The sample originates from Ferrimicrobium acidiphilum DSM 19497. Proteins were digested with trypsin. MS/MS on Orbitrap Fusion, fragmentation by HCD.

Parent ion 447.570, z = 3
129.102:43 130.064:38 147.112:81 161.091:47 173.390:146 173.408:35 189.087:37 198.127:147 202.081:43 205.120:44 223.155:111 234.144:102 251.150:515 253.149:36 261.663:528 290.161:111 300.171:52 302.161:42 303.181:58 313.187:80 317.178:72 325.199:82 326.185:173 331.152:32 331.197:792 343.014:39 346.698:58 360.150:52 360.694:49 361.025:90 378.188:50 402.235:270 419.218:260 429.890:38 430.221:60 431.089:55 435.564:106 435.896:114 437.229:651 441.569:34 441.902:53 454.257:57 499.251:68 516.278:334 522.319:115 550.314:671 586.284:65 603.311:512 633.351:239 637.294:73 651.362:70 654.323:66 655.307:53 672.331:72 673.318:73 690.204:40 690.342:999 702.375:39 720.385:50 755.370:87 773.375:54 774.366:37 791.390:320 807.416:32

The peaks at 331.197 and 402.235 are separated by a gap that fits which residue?
The match is alanine (A): gap 71.038, residue mass 71.037.

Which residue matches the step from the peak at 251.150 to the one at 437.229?
Subtraction gives 186.079, which matches the residue mass of tryptophan (W) (186.079).

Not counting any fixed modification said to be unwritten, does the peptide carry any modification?
The answer is no.

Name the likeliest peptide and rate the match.
HLWITSSNAPSK [0.99]

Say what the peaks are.
129.10 y1-H2O | 147.11 y1 | 161.09 internal-TS-CO | 189.09 internal-TS | 202.08 internal-SN | 223.16 a2 | 234.14 y2 | 251.15 b2 | 300.17 internal-LW | 302.16 y6^2+ | 313.19 y3-H2O | 317.18 b5-H2O^2+ | 326.19 b5^2+ | 331.20 y3 | 360.15 internal-SSNA | 360.69 b6-H2O^2+ | 402.24 y4 | 419.22 b3-H2O | 437.23 b3 | 441.57 precursor-H2O^3+ | 441.90 precursor-H2O^3+ M+1 | 499.25 y5-NH3 | 516.28 y5 | 522.32 a4 | 550.31 b4 | 586.28 y6-NH3 | 603.31 y6 | 633.35 b5-H2O | 651.36 b5 | 672.33 y7-H2O | 673.32 y7-NH3 | 690.34 y7 | 720.39 b6-H2O | 773.38 y8-H2O | 774.37 y8-NH3 | 791.39 y8 | 807.42 b7-H2O

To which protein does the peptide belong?
Uncharacterized protein (FEAC_22360, A0A0D8FUV7), residues 154 to 165.